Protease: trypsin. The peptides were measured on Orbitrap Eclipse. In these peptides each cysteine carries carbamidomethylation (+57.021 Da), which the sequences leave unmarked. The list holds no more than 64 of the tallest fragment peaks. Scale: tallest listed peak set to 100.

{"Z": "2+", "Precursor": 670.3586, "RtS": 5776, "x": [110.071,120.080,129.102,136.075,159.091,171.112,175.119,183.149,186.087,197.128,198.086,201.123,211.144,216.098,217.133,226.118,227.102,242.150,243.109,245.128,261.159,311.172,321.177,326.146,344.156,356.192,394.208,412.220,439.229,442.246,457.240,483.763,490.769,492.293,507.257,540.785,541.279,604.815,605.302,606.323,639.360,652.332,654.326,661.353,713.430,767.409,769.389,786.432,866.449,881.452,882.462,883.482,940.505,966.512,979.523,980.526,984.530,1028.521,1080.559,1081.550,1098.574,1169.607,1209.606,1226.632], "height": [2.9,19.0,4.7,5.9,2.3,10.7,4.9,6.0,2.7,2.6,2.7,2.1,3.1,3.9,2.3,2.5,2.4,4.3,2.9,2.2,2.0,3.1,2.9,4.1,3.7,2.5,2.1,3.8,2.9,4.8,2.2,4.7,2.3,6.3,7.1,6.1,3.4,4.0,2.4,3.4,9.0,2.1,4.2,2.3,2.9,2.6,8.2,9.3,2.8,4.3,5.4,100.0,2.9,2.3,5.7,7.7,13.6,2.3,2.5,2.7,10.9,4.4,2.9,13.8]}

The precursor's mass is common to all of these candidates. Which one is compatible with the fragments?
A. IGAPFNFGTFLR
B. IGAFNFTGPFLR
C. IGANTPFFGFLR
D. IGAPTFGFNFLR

Answer: C, IGANTPFFGFLR. The b and y ions that match come to 6 for A, 6 for B, 14 for C and 6 for D.

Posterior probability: 90%
Peak assignments: {"120.080": "Imm-F", "171.112": "b2", "175.119": "y1", "186.087": "internal AN", "198.086": "internal NT-H2O", "216.098": "internal NT", "217.133": "internal PF-CO", "242.150": "b3", "243.109": "internal GAN", "245.128": "internal PF", "261.159": "internal FL", "344.156": "internal GANT", "356.192": "b4", "439.229": "b5-H2O", "442.246": "y7++", "457.240": "b5", "483.763": "y8-H2O++", "492.293": "y4", "540.785": "y9-H2O++", "541.279": "y9-NH3++", "604.815": "y11-H2O++", "605.302": "y11-NH3++", "639.360": "y5", "661.353": "prec-H2O++", "786.432": "y6", "866.449": "y7-NH3", "883.482": "y7", "966.512": "y8-H2O", "984.530": "y8", "1080.559": "y9-H2O", "1081.550": "y9-NH3", "1098.574": "y9", "1169.607": "y10", "1209.606": "y11-NH3", "1226.632": "y11"}